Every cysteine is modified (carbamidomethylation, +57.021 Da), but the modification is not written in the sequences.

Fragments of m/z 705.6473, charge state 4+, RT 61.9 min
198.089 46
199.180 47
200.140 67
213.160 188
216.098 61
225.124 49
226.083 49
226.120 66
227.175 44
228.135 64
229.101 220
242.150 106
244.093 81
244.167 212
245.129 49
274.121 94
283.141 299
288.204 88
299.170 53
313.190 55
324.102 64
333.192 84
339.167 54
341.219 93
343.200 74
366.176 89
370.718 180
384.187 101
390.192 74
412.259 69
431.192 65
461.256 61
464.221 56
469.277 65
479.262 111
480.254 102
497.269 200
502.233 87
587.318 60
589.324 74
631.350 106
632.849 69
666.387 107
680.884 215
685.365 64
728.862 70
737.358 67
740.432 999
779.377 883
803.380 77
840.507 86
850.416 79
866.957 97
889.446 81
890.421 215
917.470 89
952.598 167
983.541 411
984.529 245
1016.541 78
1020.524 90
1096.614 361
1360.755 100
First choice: VLQAIDSIHQVGVYCLALVPANTLPK - 0.90
PTMs: only the fixed ones
Chemical formula: C128H211N33O36S
Calculated monoisotopic mass: 2818.5415 Da
Intensity explained: 33%
Bond coverage: 7 of 25
Neutral mass: 2818.560 Da
Order not fixed by the main ion series: V1-L2, I5-G12, Y14-V19, P20-L24, P25-K26
Fragment ions: 244.167 [y2], 740.432 [y7], 370.718 [y7(2+)], 213.160 [b2], 341.219 [b3], 412.259 [b4], 631.350 [b12(2+)], 1360.755 [b13], 680.884 [b13(2+)], 313.190 [y6-18(2+)], 283.141 [int PAN], 384.187 [int PANT], 497.269 [int PANTL]

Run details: The sample under study is from Mus musculus. The sample was digested using trypsin. Measured on Q Exactive.